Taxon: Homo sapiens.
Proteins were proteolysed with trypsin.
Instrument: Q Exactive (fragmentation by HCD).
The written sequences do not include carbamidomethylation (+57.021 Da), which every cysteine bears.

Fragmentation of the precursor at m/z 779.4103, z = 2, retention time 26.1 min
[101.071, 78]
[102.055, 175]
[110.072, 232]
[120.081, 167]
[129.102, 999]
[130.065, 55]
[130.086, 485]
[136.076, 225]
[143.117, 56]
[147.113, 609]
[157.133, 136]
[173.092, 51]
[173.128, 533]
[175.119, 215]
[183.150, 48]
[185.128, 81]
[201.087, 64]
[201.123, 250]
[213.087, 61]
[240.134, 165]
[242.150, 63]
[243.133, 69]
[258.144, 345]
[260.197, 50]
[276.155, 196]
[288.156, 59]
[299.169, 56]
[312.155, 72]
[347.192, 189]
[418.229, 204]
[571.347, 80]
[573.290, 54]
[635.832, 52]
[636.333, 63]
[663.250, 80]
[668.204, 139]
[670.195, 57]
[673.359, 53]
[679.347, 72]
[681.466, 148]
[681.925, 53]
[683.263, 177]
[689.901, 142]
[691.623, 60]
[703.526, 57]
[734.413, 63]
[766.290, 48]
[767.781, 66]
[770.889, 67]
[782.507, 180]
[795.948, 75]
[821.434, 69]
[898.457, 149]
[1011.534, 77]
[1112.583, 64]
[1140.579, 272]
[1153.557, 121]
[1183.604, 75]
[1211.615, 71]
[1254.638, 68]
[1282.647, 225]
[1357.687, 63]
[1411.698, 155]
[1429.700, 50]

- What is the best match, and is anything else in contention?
  TVSPDRLELEAAQ[+0.9840]K (confident)

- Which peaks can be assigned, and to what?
  147.113: y1 | 276.155: y2 | 347.192: y3 | 418.229: y4 | 635.832: y11++ | 1357.687: y12 | 679.347: y12++ | 201.123: b2 | 288.156: b3 | 898.457: b8 | 1011.534: b9 | 1140.579: b10 | 1211.615: b11 | 1282.647: b12 | 1411.698: b13 | 129.102: y1-H2O | 130.086: y1-NH3 | 258.144: y2-H2O | 173.128: a2 | 1112.583: a10 | 770.889: prec-NH3++ | 173.092: internal EA-CO | 201.087: internal EA | 213.087: internal PD | 243.133: internal LE | 102.055: immonium E | 636.333: y11++ isotope